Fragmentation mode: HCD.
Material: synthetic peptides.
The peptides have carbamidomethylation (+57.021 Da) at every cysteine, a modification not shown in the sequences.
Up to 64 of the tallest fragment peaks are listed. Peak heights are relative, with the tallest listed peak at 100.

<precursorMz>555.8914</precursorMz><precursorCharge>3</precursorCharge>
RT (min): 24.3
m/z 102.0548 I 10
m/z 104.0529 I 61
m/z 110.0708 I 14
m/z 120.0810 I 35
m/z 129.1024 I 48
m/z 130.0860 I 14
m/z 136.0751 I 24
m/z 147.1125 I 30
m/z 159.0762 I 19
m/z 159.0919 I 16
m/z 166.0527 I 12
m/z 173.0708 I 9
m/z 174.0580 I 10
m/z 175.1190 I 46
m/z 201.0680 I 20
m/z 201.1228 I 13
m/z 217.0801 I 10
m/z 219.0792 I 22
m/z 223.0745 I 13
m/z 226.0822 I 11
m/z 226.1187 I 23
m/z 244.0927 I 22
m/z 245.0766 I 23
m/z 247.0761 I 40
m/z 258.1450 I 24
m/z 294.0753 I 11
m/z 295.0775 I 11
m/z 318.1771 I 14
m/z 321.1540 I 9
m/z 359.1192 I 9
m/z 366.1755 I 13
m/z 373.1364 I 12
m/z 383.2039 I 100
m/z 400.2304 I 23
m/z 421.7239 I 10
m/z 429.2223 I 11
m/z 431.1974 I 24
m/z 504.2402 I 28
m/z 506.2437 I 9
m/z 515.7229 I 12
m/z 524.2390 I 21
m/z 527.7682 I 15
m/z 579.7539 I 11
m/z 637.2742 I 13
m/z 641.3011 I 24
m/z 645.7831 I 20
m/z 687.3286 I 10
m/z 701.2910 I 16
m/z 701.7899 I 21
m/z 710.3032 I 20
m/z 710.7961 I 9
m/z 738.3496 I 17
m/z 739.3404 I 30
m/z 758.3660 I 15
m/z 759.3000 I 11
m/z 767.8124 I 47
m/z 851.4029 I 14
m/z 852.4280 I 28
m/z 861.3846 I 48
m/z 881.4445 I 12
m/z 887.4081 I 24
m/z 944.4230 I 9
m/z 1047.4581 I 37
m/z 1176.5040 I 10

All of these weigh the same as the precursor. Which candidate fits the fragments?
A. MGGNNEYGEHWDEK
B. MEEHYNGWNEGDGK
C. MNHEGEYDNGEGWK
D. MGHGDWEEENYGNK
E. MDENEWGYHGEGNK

E

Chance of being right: 0.99
Fragment matches: 104.0529 (immonium M); 129.1024 (y(1)-H2O); 861.3846 (y(8)); 767.8124 (y(13)²⁺); 247.0761 (b(2)); 1047.4581 (y(9)); 147.1125 (y(1)); 504.2402 (y(5)); 136.0751 (immonium Y); 431.1974 (y(8)²⁺); 641.3011 (y(6)); 245.0766 (DE internal); 219.0792 (a(2)); 244.0927 (EN internal); 524.2390 (y(9)²⁺); 701.7899 (y(12)-NH3²⁺); 710.3032 (y(12)²⁺); 645.7831 (y(11)²⁺); 159.0919 (immonium W); 701.2910 (y(12)-H2O²⁺); 318.1771 (y(3)); 110.0708 (immonium H); 130.0860 (y(1)-NH3); 637.2742 (y(11)-NH3²⁺); 515.7229 (y(9)-NH3²⁺); 373.1364 (ENE internal); 226.0822 (EN-H2O internal); 759.3000 (y(13)-NH3²⁺); 579.7539 (y(10)-H2O²⁺); 217.0801 (DE-CO internal); 1176.5040 (y(10)); 102.0548 (immonium E); 359.1192 (DEN internal); 321.1540 (y(6)²⁺)